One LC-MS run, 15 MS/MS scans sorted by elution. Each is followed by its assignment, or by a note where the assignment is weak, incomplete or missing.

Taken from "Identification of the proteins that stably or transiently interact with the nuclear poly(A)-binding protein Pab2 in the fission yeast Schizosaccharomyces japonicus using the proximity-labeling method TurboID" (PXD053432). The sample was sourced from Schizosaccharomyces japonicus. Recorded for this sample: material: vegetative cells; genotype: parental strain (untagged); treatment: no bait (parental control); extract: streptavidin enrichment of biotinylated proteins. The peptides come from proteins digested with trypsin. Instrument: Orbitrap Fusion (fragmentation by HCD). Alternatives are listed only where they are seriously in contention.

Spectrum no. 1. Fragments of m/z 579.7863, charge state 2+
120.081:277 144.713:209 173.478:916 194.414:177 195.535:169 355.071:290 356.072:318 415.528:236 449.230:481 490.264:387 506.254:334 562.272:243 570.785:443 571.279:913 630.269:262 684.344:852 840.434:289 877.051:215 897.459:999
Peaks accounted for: 490.26 y(5)+; 684.34 y(7)+ +GH; 840.43 y(9)+ +GV; 897.46 y(10)+ +G; 449.23 y(10)++; 506.25 y(11)++ +N; 570.79 precursor-H2O++; 571.28 precursor-NH3++; 120.08 immonium F
Leading candidate: FNGGVGHSAQGK (90%)
Precursor error: +0.2 ppm

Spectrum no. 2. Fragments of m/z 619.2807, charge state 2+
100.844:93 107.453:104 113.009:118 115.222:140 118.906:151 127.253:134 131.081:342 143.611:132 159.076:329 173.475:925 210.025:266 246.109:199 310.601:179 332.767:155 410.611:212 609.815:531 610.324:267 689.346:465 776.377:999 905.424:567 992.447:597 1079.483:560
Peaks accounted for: 689.35 y(6)+; 776.38 y(7)+ +S; 905.42 y(8)+ +E; 992.45 y(9)+ +S; 1079.48 y(10)+ +S; 159.08 b(2)+ +SA; 246.11 b(3)+ +S; 131.08 a(2)+
Leading candidate: SASSESADNELK (90%)
Precursor error: -0.1 ppm

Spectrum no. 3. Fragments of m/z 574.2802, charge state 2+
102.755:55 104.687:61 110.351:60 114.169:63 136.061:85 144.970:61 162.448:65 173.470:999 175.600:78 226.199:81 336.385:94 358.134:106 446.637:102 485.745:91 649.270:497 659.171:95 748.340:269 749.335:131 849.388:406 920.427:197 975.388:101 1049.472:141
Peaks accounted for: 649.27 y(5)+; 748.34 y(6)+ +V; 849.39 y(7)+ +T; 920.43 y(8)+ +A
Leading candidate: VGAATVANC[Carbamidomethyl]ER (90%)
Precursor error: +0.6 ppm

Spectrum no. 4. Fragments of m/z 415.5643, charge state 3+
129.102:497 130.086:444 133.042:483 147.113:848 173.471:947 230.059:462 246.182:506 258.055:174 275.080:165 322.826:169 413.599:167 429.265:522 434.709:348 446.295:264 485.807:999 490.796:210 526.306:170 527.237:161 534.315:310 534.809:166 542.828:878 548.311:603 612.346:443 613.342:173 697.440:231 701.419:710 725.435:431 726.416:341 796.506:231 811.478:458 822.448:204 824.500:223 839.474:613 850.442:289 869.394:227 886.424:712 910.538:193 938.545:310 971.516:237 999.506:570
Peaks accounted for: 147.11 y(1)+ +K; 246.18 y(2)+ +V; 446.30 y(4)+ +SL; 701.42 y(7)+ +PGT; 429.27 y(8)++ +R; 485.81 y(9)++ +I; 542.83 y(10)++ +N; 275.08 b(2)+ +C[Carbamidomethyl]N; 886.42 b(8)+; 999.51 b(9)+ +L; 129.10 y(1)-H2O+; 130.09 y(1)-NH3+; 534.32 y(10)-NH3++; 258.06 b(2)-NH3+; 527.24 b(4)-NH3+; 869.39 b(8)-NH3+; 434.71 b(8)-H2O++; 133.04 a(1)+; 971.52 a(9)+
Leading candidate: C[Carbamidomethyl]NIRPGTSLVK (99%)
Precursor error: +0.3 ppm

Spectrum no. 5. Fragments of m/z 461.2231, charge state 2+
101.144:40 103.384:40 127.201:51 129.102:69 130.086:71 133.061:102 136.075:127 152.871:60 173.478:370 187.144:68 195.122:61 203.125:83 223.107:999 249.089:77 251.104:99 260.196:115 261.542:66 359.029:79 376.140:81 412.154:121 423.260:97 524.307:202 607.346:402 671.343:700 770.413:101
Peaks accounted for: 260.20 y(2)+ +IK; 423.26 y(3)+ +Y; 524.31 y(4)+ +T; 671.34 y(5)+ +M[Oxidation]; 251.10 b(2)+ +SY; 129.10 y(1)-H2O+; 130.09 y(1)-NH3+; 607.35 y(5)-CH4SO+; 770.41 y(6)-CH4SO+; 223.11 a(2)+; 249.09 int(M[Oxidation]T); 412.15 int(YM[Oxidation]T); 136.08 immonium Y
Leading candidate: SYM[Oxidation]TYIK (99%)
Precursor error: +0.3 ppm

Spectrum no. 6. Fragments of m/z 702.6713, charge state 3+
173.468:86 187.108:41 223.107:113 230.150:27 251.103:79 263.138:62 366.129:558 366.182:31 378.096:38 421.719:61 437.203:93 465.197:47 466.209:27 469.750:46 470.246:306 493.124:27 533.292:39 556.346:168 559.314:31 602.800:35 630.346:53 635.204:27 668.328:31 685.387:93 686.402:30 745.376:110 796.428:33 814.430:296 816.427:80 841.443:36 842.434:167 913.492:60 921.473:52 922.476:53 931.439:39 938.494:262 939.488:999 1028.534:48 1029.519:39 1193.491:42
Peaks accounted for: 556.35 y(6)+; 685.39 y(7)+ +E; 814.43 y(8)+ +E; 913.49 y(9)+ +V; 1028.53 y(10)+ +D; 230.15 b(2)+ +TK; 559.31 b(5)+ +TDL; 630.35 b(6)+ +A; 931.44 b(9)+ +ADD; 1193.49 b(11)+ +M[Oxidation]D; 796.43 y(8)-H2O+
Leading candidate: TKTDLAADDM[Oxidation]DVEEPAAAVK (90%)
Precursor error: +4.1 ppm
Probably mixed in: SYDVPPPNGESLK/2 at m/z 701.85, with 251.10 b(2)+; 366.13 b(3)+; 465.20 b(4)+; 533.29 y(5)+; 841.44 y(8)+; 938.49 y(9)+

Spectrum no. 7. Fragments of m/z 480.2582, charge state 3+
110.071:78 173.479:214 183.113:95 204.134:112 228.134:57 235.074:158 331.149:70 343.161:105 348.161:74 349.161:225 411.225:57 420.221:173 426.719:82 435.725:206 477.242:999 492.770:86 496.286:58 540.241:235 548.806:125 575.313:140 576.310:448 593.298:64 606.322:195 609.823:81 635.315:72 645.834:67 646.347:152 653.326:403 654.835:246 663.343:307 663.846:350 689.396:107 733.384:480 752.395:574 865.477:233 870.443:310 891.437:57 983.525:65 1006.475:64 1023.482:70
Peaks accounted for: 204.13 y(2)+ +GK; 575.31 y(6)+; 646.35 y(7)+ +A; 733.38 y(8)+ +S; 870.44 y(9)+ +H; 435.73 y(9)++; 983.53 y(10)+ +L; 548.81 y(11)++ +L; 606.32 y(12)++ +D; 663.34 y(13)++ +N; 228.13 b(2)+ +LN; 343.16 b(3)+ +D; 426.72 y(9)-H2O++; 654.84 y(13)-NH3++; 110.07 immonium H; 663.85 y(13)++ iso1
Leading candidate: LNDLLHSASANVGK (99%)
Precursor error: -3.3 ppm
Probably mixed in: SSVHEIVLVGGSTR/3 at m/z 480.93, with 420.22 y(4)+; 477.24 y(5)+; 540.24 b(5)+; 576.31 y(6)+; 653.33 b(6)+; 689.40 y(7)+; 752.40 b(7)+; 865.48 b(8)+

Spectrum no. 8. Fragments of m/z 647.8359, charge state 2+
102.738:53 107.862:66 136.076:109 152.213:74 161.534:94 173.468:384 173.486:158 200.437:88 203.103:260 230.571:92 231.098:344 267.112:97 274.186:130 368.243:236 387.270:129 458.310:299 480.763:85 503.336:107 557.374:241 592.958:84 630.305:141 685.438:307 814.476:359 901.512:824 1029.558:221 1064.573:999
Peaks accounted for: 274.19 y(2)+ +VR; 387.27 y(3)+ +I; 458.31 y(4)+ +A; 557.37 y(5)+ +V; 685.44 y(6)+ +Q; 814.48 y(7)+ +E; 901.51 y(8)+ +S; 1064.57 y(9)+ +Y; 231.10 b(2)+ +TE; 203.10 a(2)+; 136.08 immonium Y
Leading candidate: TEYSEQVAIVR (99%)
Precursor error: +0.6 ppm

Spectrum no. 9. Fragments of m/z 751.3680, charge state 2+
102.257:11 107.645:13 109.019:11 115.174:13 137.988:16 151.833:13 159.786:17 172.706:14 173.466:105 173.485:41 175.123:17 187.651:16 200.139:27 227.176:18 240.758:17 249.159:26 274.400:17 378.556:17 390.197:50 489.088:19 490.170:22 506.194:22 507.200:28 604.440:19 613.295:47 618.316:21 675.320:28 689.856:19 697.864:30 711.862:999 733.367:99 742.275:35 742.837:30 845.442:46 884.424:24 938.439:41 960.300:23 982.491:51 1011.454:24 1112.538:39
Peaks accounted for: 390.20 y(4)+; 618.32 y(6)+ +LD; 845.44 y(8)+ +NI; 982.49 y(9)+ +H; 613.30 y(11)++ +NE; 884.42 b(7)+; 1112.54 b(9)+ +LD; 249.16 a(2)+
Leading candidate: YLNEHNILDGEGK (90%)
Precursor error: +0.4 ppm

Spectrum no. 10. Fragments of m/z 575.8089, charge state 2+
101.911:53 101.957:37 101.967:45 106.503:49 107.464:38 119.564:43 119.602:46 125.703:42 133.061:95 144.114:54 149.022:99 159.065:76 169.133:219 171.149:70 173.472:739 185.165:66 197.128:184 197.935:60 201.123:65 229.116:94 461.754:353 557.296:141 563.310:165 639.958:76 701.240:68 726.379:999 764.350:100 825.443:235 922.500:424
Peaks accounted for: 563.31 y(5)+; 726.38 y(6)+ +Y; 825.44 y(7)+ +V; 922.50 y(8)+ +P; 461.75 y(8)++; 229.12 b(2)+ +ID; 201.12 a(2)+; 169.13 int(PV-CO); 197.13 int(PV)
Leading candidate: IDPVYSTLSR (90%)
Precursor error: +0.2 ppm

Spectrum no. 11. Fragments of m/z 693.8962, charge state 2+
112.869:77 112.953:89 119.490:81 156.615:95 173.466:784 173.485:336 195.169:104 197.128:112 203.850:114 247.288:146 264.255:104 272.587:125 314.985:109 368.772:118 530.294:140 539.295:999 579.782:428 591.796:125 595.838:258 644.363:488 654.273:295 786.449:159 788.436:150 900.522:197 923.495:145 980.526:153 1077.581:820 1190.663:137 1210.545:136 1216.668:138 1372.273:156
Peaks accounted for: 786.45 y(8)+; 923.50 y(9)+ +H; 980.53 y(10)+ +G; 1077.58 y(11)+ +P; 539.30 y(11)++; 1190.66 y(12)+ +L; 595.84 y(12)++; 644.36 y(13)++ +P; 197.13 b(2)+ +VP; 530.29 y(11)-H2O++
Leading candidate: VPLPGHGVLLGGDR (90%)
Precursor error: -0.1 ppm

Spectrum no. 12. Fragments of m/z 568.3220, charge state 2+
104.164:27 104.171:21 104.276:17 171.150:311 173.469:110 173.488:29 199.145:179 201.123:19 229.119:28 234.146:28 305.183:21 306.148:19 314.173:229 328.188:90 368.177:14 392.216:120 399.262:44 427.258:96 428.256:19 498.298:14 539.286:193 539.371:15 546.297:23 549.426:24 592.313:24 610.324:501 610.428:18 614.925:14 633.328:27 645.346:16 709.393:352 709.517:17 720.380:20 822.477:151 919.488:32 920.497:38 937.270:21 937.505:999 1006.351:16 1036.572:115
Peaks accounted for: 234.15 y(2)+ +SK; 305.18 y(3)+ +A; 392.22 y(4)+ +S; 539.29 y(5)+ +F; 610.32 y(6)+ +A; 709.39 y(7)+ +V; 822.48 y(8)+ +L; 937.51 y(9)+ +D; 1036.57 y(10)+ +V; 199.15 b(2)+ +VV; 314.17 b(3)+ +D; 427.26 b(4)+ +L; 592.31 y(6)-H2O+; 919.49 y(9)-H2O+; 171.15 a(2)+; 399.26 a(4)+; 201.12 int(DL-CO); 229.12 int(DL); 306.15 int(AFS); 328.19 int(VDL)
Leading candidate: VVDLVAFSASK (99%)
Precursor error: +0.9 ppm

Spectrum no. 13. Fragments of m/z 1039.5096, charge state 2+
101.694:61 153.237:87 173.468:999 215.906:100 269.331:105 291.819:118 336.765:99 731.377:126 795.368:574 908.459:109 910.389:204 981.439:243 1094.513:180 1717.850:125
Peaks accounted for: 795.37 y(6)+; 910.39 y(7)+ +D; 981.44 y(8)+ +A; 1094.51 y(9)+ +L; 731.38 y(6)-CH4SO+
Leading candidate: ISANPETSALLADPEFM[Oxidation]QK (60%); something else (40%)

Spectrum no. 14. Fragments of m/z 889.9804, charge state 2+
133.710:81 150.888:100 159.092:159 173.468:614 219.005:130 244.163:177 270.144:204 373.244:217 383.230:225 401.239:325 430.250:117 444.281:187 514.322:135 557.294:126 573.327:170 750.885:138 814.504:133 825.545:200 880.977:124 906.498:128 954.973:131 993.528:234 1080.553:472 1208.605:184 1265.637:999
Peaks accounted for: 244.16 y(2)+ +PK; 444.28 y(4)+ +SL; 573.33 y(5)+ +E; 906.50 y(8)+ +GYI; 993.53 y(9)+ +S; 1080.55 y(10)+ +S; 1208.61 y(11)+ +Q; 1265.64 y(12)+ +G; 401.24 b(4)+; 514.32 b(5)+ +I; 270.14 b(3)-H2O+; 383.23 b(4)-H2O+; 373.24 a(4)+; 880.98 precursor-H2O++
Leading candidate: LSSLIGQSSGYIESLPK (99%)
Precursor error: +0.0 ppm

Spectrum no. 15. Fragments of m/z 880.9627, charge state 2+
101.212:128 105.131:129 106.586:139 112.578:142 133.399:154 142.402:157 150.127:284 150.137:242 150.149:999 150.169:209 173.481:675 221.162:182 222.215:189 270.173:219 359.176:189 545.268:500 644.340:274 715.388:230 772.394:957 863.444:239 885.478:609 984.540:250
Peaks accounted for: 545.27 y(5)+; 644.34 y(6)+ +V; 772.39 y(8)+ +GA; 885.48 y(9)+ +L; 984.54 y(10)+ +V
Leading candidate: SNAIDLYVLGAVPESGR (90%)
Precursor error: +0.2 ppm